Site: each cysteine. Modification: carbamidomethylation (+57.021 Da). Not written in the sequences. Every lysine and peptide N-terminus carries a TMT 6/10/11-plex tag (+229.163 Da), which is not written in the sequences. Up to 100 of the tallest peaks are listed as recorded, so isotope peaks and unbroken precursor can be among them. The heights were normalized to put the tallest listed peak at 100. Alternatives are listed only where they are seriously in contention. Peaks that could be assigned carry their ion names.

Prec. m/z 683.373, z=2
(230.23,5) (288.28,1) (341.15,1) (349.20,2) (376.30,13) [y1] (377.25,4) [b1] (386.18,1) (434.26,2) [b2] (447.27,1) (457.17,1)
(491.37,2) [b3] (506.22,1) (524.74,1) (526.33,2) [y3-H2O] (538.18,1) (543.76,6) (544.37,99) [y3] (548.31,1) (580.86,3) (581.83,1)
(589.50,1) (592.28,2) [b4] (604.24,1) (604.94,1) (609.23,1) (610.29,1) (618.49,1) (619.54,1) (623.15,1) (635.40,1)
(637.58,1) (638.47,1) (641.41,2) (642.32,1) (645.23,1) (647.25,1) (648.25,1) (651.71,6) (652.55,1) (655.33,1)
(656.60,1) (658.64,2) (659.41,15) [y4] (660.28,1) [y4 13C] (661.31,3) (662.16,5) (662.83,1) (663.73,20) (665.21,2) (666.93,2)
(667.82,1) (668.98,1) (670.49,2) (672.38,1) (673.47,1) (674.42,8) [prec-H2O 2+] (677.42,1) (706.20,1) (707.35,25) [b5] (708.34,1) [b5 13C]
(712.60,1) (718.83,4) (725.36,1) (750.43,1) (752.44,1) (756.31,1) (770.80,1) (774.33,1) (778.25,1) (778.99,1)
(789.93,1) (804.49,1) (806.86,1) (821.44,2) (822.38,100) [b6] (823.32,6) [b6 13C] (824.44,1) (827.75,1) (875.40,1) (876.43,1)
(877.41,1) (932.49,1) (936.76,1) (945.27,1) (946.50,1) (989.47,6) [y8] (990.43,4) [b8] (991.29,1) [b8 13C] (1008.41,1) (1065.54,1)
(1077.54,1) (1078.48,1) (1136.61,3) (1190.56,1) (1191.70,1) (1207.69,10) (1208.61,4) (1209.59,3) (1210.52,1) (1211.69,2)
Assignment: FGGTDDPAK
Confidence in the match: almost certain
Modifications: only the fixed ones | Chemical formula: C55[13C]8H98N12[15N]2O19 | Calculated monoisotopic mass: 1364.7342 Da | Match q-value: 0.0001 | Source protein: Carboxylesterase 1D (Ces1d, P16303) | Residues: 402-410 | Neutral mass: 1364.731 Da | Specificity: one end was not made by the enzyme

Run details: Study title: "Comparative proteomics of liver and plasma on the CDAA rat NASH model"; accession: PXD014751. Organism: Rattus norvegicus. Experimental condition: strain: Han Wistar (RjHan:WI); time: 12 weeks on diet; diet: CDAA and CSAA animals mixed in one TMT plex. Protease used: trypsin. How were the spectra acquired? On Orbitrap Fusion Lumos, using CID. Fragment masses are of low resolution, good to about 0.5 m/z.